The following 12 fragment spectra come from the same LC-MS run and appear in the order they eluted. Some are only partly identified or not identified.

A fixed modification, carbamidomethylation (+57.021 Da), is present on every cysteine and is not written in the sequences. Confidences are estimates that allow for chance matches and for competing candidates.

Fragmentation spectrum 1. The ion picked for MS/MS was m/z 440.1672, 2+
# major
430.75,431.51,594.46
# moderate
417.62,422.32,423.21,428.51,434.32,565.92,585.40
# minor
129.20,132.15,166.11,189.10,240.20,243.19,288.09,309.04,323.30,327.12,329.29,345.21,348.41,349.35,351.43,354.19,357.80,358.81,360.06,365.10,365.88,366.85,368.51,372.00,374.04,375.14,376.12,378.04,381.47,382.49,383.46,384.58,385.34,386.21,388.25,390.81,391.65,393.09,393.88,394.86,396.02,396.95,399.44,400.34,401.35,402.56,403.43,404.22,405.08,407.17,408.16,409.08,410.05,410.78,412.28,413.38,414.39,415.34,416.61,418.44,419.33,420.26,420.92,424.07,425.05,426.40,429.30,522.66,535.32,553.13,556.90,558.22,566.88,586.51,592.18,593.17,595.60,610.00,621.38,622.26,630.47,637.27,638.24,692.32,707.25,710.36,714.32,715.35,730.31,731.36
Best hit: DGDGDRNM (confidence 95%)
What each peak is: {"431.51": "precursor-H2O 2+", "592.18": "y5", "593.17": "y5 M+1", "707.25": "y6", "420.26": "y3", "730.31": "b7", "535.32": "y4"}

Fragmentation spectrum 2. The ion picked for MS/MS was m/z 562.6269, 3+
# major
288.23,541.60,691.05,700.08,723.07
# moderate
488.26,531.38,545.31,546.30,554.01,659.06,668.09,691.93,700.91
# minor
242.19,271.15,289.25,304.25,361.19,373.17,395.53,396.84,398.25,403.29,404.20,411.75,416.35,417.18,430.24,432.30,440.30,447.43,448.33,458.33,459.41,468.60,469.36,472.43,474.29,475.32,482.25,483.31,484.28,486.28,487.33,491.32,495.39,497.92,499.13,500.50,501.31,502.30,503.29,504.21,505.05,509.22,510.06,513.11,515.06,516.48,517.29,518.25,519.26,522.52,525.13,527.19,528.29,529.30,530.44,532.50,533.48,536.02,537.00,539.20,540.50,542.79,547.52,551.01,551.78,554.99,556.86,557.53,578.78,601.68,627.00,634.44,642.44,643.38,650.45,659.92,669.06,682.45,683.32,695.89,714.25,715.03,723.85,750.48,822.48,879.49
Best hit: LKKNHEEEM(+15.99)KDLR (confidence 99%)
What each peak is: {"700.08": "b11 2+", "288.23": "y2", "691.05": "b11-H2O 2+", "723.07": "y11 2+", "531.38": "y4", "659.06": "y10 2+", "556.86": "precursor-H2O 3+", "242.19": "b2", "532.50": "y4 M+1", "750.48": "b6"}

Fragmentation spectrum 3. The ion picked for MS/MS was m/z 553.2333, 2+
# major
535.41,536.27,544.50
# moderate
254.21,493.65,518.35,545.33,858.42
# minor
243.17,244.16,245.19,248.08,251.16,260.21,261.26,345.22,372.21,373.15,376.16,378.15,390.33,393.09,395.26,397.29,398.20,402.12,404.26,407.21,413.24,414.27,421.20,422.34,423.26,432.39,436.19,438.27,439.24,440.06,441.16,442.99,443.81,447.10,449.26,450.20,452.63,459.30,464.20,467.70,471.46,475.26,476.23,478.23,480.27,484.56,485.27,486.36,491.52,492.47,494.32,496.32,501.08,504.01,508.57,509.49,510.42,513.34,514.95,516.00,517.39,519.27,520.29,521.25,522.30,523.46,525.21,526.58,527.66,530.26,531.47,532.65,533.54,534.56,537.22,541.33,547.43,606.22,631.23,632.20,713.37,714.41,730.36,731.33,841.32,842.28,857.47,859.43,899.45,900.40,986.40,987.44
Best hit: SCQVTHEGST (confidence 99%)
What each peak is: {"544.50": "precursor-H2O 2+", "858.42": "y8", "493.65": "b9 2+", "475.26": "b4", "631.23": "y6", "859.43": "y8 M+1", "530.26": "y5", "730.36": "y7", "632.20": "y6 M+1", "731.33": "y7 M+1", "248.08": "b2", "842.28": "b7", "899.45": "b8", "713.37": "b6", "986.40": "b9", "393.09": "y4", "376.16": "b3"}

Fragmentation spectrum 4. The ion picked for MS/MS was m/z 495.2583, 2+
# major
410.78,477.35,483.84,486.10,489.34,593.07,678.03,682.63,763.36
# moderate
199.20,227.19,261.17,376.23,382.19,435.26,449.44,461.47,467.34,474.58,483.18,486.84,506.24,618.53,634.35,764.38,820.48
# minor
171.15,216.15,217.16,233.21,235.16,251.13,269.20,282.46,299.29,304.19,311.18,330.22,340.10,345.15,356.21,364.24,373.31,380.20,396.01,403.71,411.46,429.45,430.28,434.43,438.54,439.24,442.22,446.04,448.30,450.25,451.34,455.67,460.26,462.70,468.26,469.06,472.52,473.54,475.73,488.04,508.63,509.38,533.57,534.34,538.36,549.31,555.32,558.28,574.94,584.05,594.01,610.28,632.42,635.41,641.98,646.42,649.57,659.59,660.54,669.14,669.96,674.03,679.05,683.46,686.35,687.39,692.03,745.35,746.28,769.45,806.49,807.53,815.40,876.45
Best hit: LLEQAMER (confidence 99%)
What each peak is: {"763.36": "y6", "486.10": "precursor-H2O 2+", "634.35": "y5", "199.20": "a2", "227.19": "b2", "764.38": "y6 M+1", "467.34": "b4-NH3", "506.24": "y4", "435.26": "y3", "382.19": "y6 2+", "304.19": "y2", "468.26": "b4-NH3 M+1", "635.41": "y5 M+1", "356.21": "b3", "555.32": "b5", "876.45": "y7", "686.35": "b6", "745.35": "y6-H2O", "538.36": "b5-NH3", "815.40": "b7"}

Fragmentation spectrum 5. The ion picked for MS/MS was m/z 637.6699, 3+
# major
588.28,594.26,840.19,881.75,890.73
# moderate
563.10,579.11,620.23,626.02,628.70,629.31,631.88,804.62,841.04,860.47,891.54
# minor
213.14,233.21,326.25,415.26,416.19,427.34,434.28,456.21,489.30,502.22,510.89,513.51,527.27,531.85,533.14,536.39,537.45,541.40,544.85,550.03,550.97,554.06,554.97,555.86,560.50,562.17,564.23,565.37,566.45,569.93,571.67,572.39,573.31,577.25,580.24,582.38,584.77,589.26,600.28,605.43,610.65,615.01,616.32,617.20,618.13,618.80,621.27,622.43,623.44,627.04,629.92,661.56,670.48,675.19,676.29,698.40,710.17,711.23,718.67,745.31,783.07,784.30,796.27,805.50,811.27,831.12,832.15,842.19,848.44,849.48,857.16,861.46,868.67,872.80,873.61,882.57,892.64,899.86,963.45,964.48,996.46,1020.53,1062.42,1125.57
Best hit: SKKLDN(+0.98)GNLQHLSGNATL (confidence 40%); SKKLDNGNLQHLSGN(+0.98)ATL (confidence 30%); SKKLDNGN(+0.98)LQHLSGNATL (confidence 20%)
What each peak is, taking the likeliest candidate: {"890.73": "b17 2+", "840.19": "b16 2+", "594.26": "b17 3+", "881.75": "b17-H2O 2+", "631.88": "precursor-H2O 3+", "804.62": "b15 2+", "848.44": "y16 2+", "572.39": "b5", "233.21": "y2"}

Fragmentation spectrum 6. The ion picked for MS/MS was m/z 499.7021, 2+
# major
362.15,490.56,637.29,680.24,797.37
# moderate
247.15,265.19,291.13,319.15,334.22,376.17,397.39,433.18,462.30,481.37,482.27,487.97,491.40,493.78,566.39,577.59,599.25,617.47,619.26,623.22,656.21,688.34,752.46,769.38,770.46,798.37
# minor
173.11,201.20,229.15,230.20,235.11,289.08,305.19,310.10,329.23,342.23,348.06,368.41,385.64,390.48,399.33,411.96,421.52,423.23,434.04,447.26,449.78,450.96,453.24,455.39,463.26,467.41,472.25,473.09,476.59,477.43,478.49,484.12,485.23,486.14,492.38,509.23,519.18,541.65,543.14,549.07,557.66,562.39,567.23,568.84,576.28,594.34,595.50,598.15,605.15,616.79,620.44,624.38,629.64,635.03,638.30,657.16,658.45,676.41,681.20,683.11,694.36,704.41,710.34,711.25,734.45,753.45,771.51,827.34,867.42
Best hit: GGGFGGGFGGGDG (confidence 85%); GGGFGGGFGGDGG (confidence 5%)
What each peak is, taking the likeliest candidate: {"490.56": "precursor-H2O 2+", "362.15": "y5", "637.29": "b8", "680.24": "y9", "623.22": "y8", "619.26": "b8-H2O", "376.17": "b5", "291.13": "a4", "319.15": "b4", "433.18": "b6", "509.23": "y6", "173.11": "y2-H2O", "694.36": "b9", "638.30": "b8 M+1", "305.19": "y4", "681.20": "y9 M+1", "472.25": "b7-H2O", "624.38": "y8 M+1", "827.34": "y10", "620.44": "b8-H2O M+1"}

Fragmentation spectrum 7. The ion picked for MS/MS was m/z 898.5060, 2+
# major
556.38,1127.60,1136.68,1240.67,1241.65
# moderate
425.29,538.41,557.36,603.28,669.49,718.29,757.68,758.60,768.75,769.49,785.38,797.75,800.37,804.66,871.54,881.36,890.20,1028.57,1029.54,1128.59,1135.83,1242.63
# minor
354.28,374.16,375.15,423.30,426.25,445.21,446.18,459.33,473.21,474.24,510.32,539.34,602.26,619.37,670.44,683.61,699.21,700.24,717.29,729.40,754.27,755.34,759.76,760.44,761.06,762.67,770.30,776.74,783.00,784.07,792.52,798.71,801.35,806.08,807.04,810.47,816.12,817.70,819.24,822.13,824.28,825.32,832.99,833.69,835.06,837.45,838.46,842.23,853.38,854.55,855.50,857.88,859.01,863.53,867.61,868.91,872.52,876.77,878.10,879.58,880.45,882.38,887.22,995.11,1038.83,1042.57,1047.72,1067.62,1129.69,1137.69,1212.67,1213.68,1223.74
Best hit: ANSAGATRAVEVLPKAGAL (confidence 99%)
What each peak is: {"1240.67": "b13", "1241.65": "b13 M+1", "556.38": "y6", "1127.60": "b12", "1128.59": "b12 M+1", "1028.57": "b11", "669.49": "y7", "557.36": "y6 M+1", "800.37": "b9", "538.41": "y6-H2O", "871.54": "a10", "1029.54": "b11 M+1", "670.44": "y7 M+1", "879.58": "y9-H2O", "801.35": "b9 M+1", "729.40": "b8", "1067.62": "y11", "459.33": "y5"}

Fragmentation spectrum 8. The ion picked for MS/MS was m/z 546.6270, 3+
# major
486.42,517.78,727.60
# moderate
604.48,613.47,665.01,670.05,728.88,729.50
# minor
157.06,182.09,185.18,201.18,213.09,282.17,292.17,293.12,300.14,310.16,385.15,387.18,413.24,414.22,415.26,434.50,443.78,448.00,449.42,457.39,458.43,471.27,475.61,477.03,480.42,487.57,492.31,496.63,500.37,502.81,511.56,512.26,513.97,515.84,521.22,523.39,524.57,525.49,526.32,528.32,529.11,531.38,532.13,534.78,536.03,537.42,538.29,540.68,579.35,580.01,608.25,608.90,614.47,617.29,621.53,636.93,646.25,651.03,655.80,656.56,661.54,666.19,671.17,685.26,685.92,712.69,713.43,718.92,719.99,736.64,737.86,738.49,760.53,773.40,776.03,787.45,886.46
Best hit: SPDLEPILRHGIQY (confidence 99%)
What each peak is: {"727.60": "y12 2+", "517.78": "y13 3+", "486.42": "b13 3+", "670.05": "y11 2+", "665.01": "b12 2+", "728.88": "b13 2+", "613.47": "y10 2+", "604.48": "y10-H2O 2+", "776.03": "y13 2+", "480.42": "y4", "300.14": "b3", "511.56": "b9 2+", "185.18": "b2", "292.17": "y2-H2O", "182.09": "y1", "413.24": "b4", "282.17": "b3-H2O", "310.16": "y2", "580.01": "b10 2+"}

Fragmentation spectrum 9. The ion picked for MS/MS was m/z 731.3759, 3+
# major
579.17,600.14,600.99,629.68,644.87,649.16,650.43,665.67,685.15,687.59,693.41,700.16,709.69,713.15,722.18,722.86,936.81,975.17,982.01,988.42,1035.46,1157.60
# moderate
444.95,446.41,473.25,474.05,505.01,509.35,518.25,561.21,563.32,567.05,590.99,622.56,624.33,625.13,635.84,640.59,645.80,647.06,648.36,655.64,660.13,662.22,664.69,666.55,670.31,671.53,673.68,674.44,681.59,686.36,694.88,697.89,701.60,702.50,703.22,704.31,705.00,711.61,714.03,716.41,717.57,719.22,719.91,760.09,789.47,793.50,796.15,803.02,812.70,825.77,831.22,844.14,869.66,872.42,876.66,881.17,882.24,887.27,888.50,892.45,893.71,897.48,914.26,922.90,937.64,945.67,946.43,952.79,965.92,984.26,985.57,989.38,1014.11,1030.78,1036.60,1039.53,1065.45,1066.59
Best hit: N(+0.98)KTSRATQFPDGVDVRVPGF (confidence 75%); NKTSRATQ(+0.98)FPDGVDVRVPGF (confidence 20%)
What each peak is, taking the likeliest candidate: {"975.17": "y18 2+", "693.41": "y19 3+ or b13-H2O 2+", "936.81": "b17 2+", "579.17": "y11 2+", "1157.60": "y11", "650.43": "y18 3+", "1035.46": "b9", "674.44": "y6", "624.33": "b11 2+", "789.47": "y7", "702.50": "b13 2+", "945.67": "y9", "985.57": "b18 2+", "1036.60": "b9 M+1", "760.09": "b14 2+", "881.17": "y16 2+", "1014.11": "b19 2+", "803.02": "y15 2+", "567.05": "b10 2+", "444.95": "b8 2+ or y8 2+"}

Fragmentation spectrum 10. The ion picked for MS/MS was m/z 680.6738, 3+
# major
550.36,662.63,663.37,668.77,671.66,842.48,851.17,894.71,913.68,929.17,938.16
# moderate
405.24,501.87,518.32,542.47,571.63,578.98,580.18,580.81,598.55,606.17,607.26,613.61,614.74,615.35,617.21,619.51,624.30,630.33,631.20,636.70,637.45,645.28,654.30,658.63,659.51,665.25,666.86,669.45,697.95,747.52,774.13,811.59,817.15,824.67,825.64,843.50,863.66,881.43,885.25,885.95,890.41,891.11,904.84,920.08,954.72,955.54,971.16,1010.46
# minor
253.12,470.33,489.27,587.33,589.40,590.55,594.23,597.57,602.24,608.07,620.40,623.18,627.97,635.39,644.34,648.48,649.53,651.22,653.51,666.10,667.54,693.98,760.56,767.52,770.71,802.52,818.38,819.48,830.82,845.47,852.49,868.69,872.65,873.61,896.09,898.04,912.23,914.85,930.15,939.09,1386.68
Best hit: VDGFQVRDIENLKDASSF (confidence 99%)
What each peak is: {"938.16": "b17 2+", "913.68": "y16 2+", "929.17": "b17-H2O 2+", "894.71": "b16 2+", "851.17": "b15 2+", "971.16": "y17 2+", "654.30": "y6", "881.43": "y8", "811.59": "y14 2+", "747.52": "y13 2+", "1010.46": "y9", "697.95": "y12 2+", "767.52": "y7", "693.98": "b12 2+", "1386.68": "b12", "802.52": "b7", "253.12": "y2"}

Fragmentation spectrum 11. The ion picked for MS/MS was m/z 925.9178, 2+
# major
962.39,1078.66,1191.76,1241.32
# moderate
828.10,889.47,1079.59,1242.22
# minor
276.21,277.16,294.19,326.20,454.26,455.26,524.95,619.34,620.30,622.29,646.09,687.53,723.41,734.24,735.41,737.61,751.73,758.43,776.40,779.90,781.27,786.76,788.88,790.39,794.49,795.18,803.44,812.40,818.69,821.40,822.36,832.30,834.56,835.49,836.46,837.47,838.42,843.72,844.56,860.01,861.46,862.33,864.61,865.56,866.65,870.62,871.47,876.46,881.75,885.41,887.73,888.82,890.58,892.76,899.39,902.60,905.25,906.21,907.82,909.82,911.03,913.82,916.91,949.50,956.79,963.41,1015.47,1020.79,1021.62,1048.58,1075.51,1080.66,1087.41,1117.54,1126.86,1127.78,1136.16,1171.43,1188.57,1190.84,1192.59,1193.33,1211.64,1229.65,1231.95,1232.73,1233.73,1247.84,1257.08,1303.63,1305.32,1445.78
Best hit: VFSDVDLIPMN(+0.98)DHNAY (confidence 55%); VFSDVDLIPMNDHN(+0.98)AY (confidence 30%)
What each peak is, taking the likeliest candidate: {"962.39": "y8", "889.47": "b8", "619.34": "y5", "963.41": "y8 M+1", "871.47": "b8-H2O", "890.58": "b8 M+1", "776.40": "b7", "1075.51": "y9", "861.46": "a8"}

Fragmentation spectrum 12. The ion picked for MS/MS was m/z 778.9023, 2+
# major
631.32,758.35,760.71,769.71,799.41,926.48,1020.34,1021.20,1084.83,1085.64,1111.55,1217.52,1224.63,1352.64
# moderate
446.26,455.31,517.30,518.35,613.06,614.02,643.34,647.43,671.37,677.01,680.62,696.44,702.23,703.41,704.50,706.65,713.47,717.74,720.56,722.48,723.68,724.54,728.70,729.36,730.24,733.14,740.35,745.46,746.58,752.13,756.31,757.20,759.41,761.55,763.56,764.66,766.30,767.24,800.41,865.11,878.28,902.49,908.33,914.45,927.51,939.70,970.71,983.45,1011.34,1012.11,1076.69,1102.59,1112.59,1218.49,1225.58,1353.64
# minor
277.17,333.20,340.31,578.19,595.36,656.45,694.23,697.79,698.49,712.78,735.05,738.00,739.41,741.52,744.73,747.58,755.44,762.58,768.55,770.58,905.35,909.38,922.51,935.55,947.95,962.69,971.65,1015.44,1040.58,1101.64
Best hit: LLIN(+0.98)STDPAGQLQW (confidence 99%)
What each peak is: {"758.35": "b7", "799.41": "y7", "769.71": "precursor-H2O 2+", "1352.64": "b13", "1111.55": "b11", "1217.52": "y11", "1224.63": "b12", "926.48": "b9", "631.32": "y5", "914.45": "y8", "759.41": "b7 M+1", "800.41": "y7 M+1", "702.23": "y6", "1353.64": "b13 M+1", "927.51": "b9 M+1", "1102.59": "y10", "983.45": "b10", "446.26": "y3", "643.34": "b6", "1112.59": "b11 M+1", "740.35": "b7-H2O", "1218.49": "y11 M+1", "455.31": "b4", "1225.58": "b12 M+1", "1015.44": "y9", "333.20": "y2", "340.31": "b3"}

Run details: Biological source: Homo sapiens. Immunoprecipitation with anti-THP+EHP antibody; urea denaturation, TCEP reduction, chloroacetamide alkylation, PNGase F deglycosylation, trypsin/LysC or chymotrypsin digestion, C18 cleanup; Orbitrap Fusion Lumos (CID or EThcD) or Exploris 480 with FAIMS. Experimental condition: method: Orbitrap Fusion Lumos, chymotrypsin digest, CID. Digestion protease: chymotrypsin. For these spectra the fragmentation method was CID. The fragment scans are low resolution (about ±0.5 m/z).